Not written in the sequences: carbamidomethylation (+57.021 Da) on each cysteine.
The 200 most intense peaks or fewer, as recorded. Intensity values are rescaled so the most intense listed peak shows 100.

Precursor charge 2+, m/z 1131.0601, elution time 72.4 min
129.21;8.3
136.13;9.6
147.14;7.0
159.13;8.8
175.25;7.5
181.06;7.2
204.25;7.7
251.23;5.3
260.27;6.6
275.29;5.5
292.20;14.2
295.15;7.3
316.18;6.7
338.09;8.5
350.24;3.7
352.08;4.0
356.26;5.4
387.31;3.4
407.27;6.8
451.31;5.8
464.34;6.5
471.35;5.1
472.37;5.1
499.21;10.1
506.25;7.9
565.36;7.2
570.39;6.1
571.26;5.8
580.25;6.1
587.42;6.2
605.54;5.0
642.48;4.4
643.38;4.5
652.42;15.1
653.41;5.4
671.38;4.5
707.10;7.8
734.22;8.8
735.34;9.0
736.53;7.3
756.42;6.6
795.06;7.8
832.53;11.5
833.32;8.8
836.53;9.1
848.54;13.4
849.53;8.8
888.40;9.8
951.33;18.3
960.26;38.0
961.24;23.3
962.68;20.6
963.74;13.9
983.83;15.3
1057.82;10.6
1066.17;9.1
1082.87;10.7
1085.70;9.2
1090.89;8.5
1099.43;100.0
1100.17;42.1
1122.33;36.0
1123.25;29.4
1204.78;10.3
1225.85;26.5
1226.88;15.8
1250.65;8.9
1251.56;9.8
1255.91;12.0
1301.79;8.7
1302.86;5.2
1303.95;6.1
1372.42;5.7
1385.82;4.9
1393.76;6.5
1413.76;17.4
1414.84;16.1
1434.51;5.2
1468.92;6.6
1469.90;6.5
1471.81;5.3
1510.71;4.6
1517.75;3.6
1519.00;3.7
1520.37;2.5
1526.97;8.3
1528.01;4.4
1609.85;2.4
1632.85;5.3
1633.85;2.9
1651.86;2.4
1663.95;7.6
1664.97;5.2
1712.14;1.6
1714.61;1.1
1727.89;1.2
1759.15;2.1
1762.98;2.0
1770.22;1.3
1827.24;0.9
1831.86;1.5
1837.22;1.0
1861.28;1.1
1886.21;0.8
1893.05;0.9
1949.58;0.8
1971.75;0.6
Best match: M(+15.99)FGFVHLYNGQEAVSTGFIK (99%)
Elemental formula: C105H153N25O29S
Precursor mass error: +3.1 ppm
Explained peaks: 147.14 (y1), 260.27 (y2), 407.27 (y3), 464.34 (y4), 565.36 (y5), 652.42 (y6), 1250.65 (y12), 1413.76 (y13), 1526.97 (y14), 1663.95 (y15), 832.53 (y15++), 1762.98 (y16), 1057.82 (y19++), 295.15 (b2), 352.08 (b3), 499.21 (b4), 735.34 (b6), 848.54 (b7), 1510.71 (b13), 1609.85 (b14), 129.21 (y1-H2O), 1893.05 (y17-NH3), 580.25 (b5-H2O), 471.35 (a4), 570.39 (a5), 1122.33 (p-H2O++), 136.13 (Imm-Y), 653.41 (y6 isotope), 849.53 (b7 isotope), 1414.84 (y13 isotope), 1528.01 (y14 isotope), 1664.97 (y15 isotope)

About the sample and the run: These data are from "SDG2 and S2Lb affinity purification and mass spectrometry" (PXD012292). Sample source (organism): Arabidopsis thaliana. Conditions of this sample: material: seedlings; time: 10 days old. Protease used: trypsin. The measurements were made on Orbitrap Fusion. Fragment masses are of low resolution, good to about 0.5 m/z.